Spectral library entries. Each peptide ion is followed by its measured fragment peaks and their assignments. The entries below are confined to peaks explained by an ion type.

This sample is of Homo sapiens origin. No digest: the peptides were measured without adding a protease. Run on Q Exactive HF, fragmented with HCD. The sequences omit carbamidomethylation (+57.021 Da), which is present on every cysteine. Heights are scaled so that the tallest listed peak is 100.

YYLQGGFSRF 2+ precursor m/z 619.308
86.097 28 imm. L/I
101.072 3 imm. Q
120.082 11 imm. F
136.076 90 imm. Y
242.152 9 int LQ
299.140 100 a2
327.134 49 b2
409.224 5 y3
440.226 8 b3
613.315 6 y5
670.337 36 y6
781.367 4 y7-NH3
798.399 20 y7
911.478 21 y8
Certainty: high